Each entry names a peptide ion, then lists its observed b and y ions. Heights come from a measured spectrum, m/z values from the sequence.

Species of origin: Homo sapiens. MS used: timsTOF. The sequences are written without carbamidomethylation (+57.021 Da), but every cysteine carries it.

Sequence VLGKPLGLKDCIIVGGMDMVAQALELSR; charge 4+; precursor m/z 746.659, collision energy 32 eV
375.24 <57.1> y3; 408.73 <53.6> y7(2+); 444.25 <44.3> y8(2+); 504.28 <8.6> y4
617.36 <60.7> y5; 688.40 <27.9> y6; 704.42 <69.3> b13(2+); 810.98 <65.7> b16(2+)
816.46 <42.8> y7; 887.49 <55.7> y8; 934.01 <20.0> b18(2+); 986.56 <100.0> y9
999.53 <42.8> b19(2+); 1049.07 <88.6> b20(2+); 1084.59 <30.7> b21(2+); 1117.60 <36.4> y10
1184.13 <46.4> b23(2+)

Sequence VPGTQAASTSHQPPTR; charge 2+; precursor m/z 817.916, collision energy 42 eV
470.27 <100.0> y4; 625.33 <19.4> b7; 735.39 <26.4> y6; 822.42 <48.8> y7
923.47 <17.8> y8; 1010.50 <17.1> y9; 1037.50 <71.3> b11; 1152.58 <17.8> y11
1165.56 <35.7> b12; 1280.63 <45.7> y12

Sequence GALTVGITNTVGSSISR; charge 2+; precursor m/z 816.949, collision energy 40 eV
343.20 <72.9> b4; 442.27 <38.5> b5; 462.27 <35.5> y4; 499.29 <100.0> b6
549.30 <44.6> y5; 606.32 <82.5> y6; 612.37 <36.7> b7; 705.39 <66.3> y7
713.42 <25.9> b8; 806.44 <52.4> y8; 920.48 <89.2> y9; 1021.53 <68.7> y10
1027.58 <30.7> b11; 1084.60 <57.8> b12; 1134.61 <32.5> y11; 1191.63 <21.7> y12
1290.70 <27.1> y13; 1371.75 <6.6> b15; 1391.75 <21.7> y14

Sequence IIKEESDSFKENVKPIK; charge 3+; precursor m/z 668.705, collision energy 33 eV
357.25 <48.1> y3; 484.31 <61.3> b4; 584.41 <100.0> y5; 595.35 <69.8> y10(2+)
696.38 <42.5> y12(2+); 698.46 <23.6> y6; 815.41 <54.7> b7; 825.42 <75.5> y14(2+)
872.96 <58.5> b15(2+); 889.47 <78.3> y15(2+); 946.01 <77.3> y16(2+)

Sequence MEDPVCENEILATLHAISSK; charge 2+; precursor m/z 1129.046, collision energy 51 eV
376.12 <29.3> b3; 434.26 <47.5> y4; 572.24 <100.0> b5; 642.36 <68.7> y6
732.27 <36.4> b6; 755.44 <46.5> y7; 856.49 <41.4> y8; 861.31 <61.6> b7
927.53 <23.2> y9; 1040.61 <70.7> y10